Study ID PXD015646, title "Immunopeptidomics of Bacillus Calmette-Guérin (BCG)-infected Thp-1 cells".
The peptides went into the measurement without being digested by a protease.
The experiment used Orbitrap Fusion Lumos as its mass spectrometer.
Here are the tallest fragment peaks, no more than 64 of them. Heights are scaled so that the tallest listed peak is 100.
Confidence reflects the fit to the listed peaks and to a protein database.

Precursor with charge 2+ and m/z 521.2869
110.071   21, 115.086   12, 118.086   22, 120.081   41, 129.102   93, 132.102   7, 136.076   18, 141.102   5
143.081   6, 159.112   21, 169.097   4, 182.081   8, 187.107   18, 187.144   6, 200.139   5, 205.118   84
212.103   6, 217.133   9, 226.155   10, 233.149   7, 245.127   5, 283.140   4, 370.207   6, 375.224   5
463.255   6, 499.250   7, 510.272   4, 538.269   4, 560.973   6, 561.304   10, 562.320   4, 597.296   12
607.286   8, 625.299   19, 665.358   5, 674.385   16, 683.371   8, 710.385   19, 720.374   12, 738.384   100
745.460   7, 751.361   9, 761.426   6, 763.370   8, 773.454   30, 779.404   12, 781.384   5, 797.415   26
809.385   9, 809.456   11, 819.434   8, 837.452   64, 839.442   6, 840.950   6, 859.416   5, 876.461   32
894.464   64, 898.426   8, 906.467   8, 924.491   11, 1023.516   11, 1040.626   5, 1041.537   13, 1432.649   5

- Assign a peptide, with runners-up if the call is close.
  KM(ox)VYSLVSV
ID confidence: 99%

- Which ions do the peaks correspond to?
  b6 (738.384), y2 (205.118), b7 (837.452), b7-CH4SO (773.454), y1 (118.086), a6 (710.385), b5 (625.299), y2-H2O (187.107), imm Y (136.076), b6-CH4SO (674.385), b6-H2O (720.374), a7 (809.456), b8 (924.491), b5-CH4SO (561.304), b7-H2O (819.434), b5-H2O (607.286), b8-H2O (906.467), internal-VYSL (463.255), b4 (538.269), a4 (510.272)

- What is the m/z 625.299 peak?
  Ion b5 is the peak at m/z 625.299: the first 5 residues (KMVYS), charge 1+.

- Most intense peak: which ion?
  The peak at m/z 738.384 is the ion b6, which here means the first 6 residues (KMVYSL), charge 1+.

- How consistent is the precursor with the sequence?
  Calc. m/z 521.2861, error +1.6 ppm.

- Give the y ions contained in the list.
  y1 and y2.